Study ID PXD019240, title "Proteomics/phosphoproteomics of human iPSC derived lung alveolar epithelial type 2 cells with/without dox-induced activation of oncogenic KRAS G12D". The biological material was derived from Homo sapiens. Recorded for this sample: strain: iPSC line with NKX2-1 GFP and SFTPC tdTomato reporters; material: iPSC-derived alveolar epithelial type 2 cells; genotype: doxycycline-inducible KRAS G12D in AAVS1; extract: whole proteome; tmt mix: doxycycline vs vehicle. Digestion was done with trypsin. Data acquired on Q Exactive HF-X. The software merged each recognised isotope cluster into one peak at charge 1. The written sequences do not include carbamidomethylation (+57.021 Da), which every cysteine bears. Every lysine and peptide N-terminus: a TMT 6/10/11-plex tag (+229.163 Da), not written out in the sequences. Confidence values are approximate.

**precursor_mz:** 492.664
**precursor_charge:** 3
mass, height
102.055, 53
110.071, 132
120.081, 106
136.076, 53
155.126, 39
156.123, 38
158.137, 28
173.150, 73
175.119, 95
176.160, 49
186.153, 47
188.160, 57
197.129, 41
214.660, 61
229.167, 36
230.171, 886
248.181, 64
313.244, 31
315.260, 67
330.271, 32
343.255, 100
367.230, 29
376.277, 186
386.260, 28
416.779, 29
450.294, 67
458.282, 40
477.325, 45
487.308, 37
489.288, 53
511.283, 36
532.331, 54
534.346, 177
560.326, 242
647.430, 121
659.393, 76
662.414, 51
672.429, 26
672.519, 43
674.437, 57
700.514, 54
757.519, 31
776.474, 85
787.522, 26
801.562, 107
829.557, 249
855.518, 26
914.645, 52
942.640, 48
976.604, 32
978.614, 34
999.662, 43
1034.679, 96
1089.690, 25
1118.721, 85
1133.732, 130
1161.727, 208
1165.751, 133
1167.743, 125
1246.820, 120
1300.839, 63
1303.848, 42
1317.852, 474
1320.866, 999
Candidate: LKELGTK, tentative, 55% / IKEIGTK, tentative, 40%
These differ only by I and L, which have the same mass.
Neutral mass: 1474.970 Da
Peak assignments for the leading candidate: 102.055 (imm E), 230.171 (whole tag), 315.260 (a1+), 343.255 (b1+), 376.277 (y1+), 477.325 (y2+), 534.346 (y3+), 647.430 (y4+), 672.519 (a2+), 700.514 (b2+), 776.474 (y5+), 801.562 (a3+), 829.557 (b3+), 914.645 (a4+), 942.640 (b4+), 999.662 (b5+), 1133.732 (y6+)